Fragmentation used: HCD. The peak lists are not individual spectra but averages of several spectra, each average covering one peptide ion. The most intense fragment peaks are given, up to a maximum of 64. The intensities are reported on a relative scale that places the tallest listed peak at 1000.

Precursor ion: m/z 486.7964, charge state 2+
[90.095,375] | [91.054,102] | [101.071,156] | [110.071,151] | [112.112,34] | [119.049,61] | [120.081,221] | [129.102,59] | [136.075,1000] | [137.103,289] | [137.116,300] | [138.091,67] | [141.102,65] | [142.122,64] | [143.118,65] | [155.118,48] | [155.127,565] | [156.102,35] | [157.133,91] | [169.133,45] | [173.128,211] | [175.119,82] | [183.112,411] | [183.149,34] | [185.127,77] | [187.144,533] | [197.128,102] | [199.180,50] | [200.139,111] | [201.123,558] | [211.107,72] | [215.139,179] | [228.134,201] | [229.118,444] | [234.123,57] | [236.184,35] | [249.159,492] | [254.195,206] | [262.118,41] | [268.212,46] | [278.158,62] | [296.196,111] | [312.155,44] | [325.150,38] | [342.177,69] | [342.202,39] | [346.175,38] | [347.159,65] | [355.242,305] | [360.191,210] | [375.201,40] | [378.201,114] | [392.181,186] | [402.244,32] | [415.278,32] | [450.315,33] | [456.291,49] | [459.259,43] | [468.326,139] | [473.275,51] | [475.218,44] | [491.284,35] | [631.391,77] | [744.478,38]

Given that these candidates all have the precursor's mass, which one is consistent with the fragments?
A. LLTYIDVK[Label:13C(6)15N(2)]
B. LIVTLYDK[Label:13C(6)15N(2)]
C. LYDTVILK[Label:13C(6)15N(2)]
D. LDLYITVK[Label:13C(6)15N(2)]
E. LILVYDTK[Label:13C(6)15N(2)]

Answer: D

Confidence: 99%
What each peak is: Imm-Y = 136.08; y1-H2O = 137.12; y1 = 155.13; a2 = 201.12; b2-H2O = 211.11; b2 = 229.12; y2-H2O = 236.18; y2 = 254.20; b3 = 342.20; y3 = 355.24; int YIT-H2O = 360.19; int YIT = 378.20; int DLY = 392.18; y4-H2O = 450.32; y4 = 468.33; int LYIT = 491.28; y5 = 631.39; y6 = 744.48